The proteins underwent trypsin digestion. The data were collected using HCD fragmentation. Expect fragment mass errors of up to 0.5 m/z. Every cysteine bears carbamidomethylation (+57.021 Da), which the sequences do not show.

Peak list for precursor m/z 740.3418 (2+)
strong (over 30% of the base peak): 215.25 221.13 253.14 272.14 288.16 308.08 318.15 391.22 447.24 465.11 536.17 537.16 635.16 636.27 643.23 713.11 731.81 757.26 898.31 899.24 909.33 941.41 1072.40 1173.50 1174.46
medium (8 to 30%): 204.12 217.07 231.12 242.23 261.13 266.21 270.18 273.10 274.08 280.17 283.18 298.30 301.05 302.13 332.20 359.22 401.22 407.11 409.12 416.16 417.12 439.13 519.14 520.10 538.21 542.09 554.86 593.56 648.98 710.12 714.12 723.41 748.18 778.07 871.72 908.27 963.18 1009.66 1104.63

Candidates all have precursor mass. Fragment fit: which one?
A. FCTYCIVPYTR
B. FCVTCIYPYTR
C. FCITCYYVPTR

Final answer: A, FCTYCIVPYTR. Series b and y, matched ions: 9 for A, 5 for B and 3 for C.

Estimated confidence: near certain, 99%
Peak identities: 536.17 y4, 308.08 b2, 635.16 y5, 318.15 y5++, 748.18 y6, 409.12 b3, 908.27 y7, 439.13 y3, 519.14 y4-NH3, 280.17 a2